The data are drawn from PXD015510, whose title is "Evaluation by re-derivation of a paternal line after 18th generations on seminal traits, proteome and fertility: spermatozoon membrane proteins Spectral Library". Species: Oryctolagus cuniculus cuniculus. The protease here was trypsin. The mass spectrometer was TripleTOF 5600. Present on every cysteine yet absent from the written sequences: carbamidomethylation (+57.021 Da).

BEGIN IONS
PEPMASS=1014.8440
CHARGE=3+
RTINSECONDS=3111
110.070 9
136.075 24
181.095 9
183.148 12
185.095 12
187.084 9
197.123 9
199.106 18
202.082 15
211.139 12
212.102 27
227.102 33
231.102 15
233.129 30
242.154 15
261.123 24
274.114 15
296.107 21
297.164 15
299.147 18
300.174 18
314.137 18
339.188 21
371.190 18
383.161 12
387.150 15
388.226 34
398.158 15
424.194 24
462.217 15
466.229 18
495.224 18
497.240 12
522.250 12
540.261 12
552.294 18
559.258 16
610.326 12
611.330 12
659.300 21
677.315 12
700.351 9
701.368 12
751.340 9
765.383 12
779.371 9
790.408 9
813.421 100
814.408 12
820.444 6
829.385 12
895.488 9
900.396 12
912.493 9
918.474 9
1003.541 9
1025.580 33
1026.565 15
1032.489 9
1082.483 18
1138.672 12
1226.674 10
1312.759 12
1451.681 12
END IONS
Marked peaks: 813.421 -> y7; 388.226 -> y3; 1025.580 -> y9; 136.075 -> Y immonium; 314.137 -> internal PTD; 242.154 -> b2; 677.315 -> internal PEYSSI; 1138.672 -> y10; 912.493 -> y8
Candidates:
#1 LQPYYYPTDSIPEYSSILVPNVDNVR (0.60)
#2 anything else (0.40)
Precursor neutral mass: 3041.510 Da